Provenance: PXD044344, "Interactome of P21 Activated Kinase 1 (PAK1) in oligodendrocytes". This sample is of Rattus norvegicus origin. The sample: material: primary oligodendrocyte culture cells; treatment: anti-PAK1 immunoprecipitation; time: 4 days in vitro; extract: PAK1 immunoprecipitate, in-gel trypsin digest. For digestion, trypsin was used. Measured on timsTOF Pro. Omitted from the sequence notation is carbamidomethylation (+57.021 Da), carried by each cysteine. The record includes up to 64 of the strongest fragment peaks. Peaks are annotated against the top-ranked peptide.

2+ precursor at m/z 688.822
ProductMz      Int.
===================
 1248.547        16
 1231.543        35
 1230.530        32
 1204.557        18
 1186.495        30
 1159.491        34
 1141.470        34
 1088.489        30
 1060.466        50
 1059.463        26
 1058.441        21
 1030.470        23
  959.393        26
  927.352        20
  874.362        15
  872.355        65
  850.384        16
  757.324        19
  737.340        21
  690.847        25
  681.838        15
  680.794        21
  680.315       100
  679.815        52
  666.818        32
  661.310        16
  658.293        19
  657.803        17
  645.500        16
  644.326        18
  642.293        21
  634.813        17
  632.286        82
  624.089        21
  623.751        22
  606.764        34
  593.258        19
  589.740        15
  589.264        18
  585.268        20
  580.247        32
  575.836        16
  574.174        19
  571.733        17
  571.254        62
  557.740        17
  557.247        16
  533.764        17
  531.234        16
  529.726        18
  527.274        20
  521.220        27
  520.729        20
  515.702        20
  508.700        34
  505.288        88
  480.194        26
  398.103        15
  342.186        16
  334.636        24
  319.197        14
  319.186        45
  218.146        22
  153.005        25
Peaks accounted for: 218.15: y2 | 319.20: y3 | 505.29: y5 | 850.38: y8 | 632.29: y11^2 | 527.27: b4 | 642.29: b5 | 757.32: b6 | 872.36: b7 | 959.39: b8 | 480.19: b8^2 | 1058.44: b9 | 529.73: b9^2 | 1159.49: b10 | 580.25: b10^2 | 1230.53: b11 | 520.73: b9-H2O^2 | 521.22: b9-NH3^2 | 1141.47: b10-H2O | 571.25: b10-H2O^2 | 571.73: b10-NH3^2 | 606.76: b11-H2O^2 | 679.82: parent-H2O^2 | 680.32: parent-NH3^2 | 1231.54: b11 M+1
Best match: LPCRDDDSVTAK
Posterior probability: 99%
Molecular formula: C55H93N17O22S
Calculated mass: 1375.6402 Da
Intensity explained: 52%
Source protein: ARF GTPase-activating protein GIT2 (Git2, Q66H91)
Residues: 120-131
Stretches of unproven order: P2-R4